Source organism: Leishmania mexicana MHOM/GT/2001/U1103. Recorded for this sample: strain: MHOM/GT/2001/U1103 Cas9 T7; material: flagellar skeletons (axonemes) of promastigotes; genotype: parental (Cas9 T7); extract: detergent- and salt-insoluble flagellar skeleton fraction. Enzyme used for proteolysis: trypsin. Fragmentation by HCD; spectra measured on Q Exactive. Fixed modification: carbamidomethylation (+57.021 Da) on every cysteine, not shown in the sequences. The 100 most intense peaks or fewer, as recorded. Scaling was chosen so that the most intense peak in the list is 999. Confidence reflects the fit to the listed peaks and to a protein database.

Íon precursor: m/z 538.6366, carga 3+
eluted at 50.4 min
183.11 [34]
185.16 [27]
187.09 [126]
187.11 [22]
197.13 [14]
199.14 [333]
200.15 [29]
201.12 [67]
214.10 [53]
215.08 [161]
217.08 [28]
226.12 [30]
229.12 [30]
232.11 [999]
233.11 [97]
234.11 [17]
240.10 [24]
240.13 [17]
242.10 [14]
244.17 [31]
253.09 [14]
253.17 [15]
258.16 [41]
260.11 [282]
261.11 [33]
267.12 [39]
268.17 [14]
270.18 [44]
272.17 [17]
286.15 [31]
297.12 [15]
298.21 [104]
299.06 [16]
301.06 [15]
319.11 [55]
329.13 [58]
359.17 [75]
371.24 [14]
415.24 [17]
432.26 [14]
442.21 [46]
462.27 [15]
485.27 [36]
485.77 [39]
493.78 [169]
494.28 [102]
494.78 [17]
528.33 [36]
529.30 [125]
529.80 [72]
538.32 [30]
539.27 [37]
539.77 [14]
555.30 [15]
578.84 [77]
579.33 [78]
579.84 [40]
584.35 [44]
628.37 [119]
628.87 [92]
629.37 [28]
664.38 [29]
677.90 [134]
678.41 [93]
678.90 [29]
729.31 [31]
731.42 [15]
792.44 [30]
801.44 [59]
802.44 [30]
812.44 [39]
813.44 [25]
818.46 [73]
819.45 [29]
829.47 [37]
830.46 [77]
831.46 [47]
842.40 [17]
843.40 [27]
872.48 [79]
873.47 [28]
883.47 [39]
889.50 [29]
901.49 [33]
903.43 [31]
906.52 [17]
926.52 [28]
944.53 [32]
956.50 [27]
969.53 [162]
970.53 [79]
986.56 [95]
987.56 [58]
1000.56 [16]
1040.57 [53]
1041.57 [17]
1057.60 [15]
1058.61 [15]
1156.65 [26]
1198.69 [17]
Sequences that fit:
1. CVVVVAPACIITRR [0.99]
Calculated mass: 1612.8905 Da
Mass error: -1.6 ppm
Share of listed intensity explained: 69%
From protein: I/6 autoantigen-like protein (LMXM_22_1460, E9AVX8)
Taxon: Leishmania mexicana
Measured neutral mass: 1612.888 Da
Order taken from the database: C1-V2, C9-I11, T12-R14
Ions assigned: [(232.11, "a2"), (199.14, "VV internal"), (260.11, "b2"), (493.78, "y8^2"), (969.53, "y8-17"), (677.90, "y12^2"), (529.30, "y9^2"), (628.37, "y11^2"), (298.21, "VVV internal"), (494.28, "y8^2 M+1"), (233.11, "a2 M+1"), (986.56, "y8"), (678.41, "y12^2 M+1"), (628.87, "y11^2 M+1"), (970.53, "y8-17 M+1"), (872.48, "y7-17"), (578.84, "y10^2"), (359.17, "b3"), (818.46, "y6"), (529.80, "y9^2 M+1"), (801.44, "y6-17"), (987.56, "y8 M+1"), (329.13, "PAC internal"), (1040.57, "y9-17"), (442.21, "PACI internal"), (270.18, "VVA internal"), (485.77, "y8-17^2 M+1"), (485.27, "y8-17^2"), (528.33, "y4-17"), (261.11, "b2 M+1"), (802.44, "y6-17 M+1"), (678.90, "y12^2 M+2"), (200.15, "VV internal M+1"), (889.50, "y7"), (1156.65, "y10"), (240.13, "APA internal"), (494.78, "y8^2 M+2"), (415.24, "y3-17"), (1041.57, "y9-17 M+1"), (1058.61, "y9 M+1"), (555.30, "PACII internal"), (1057.60, "y9"), (242.10, "b2-18"), (371.24, "ITR internal"), (268.17, "VAP internal"), (432.26, "y3")]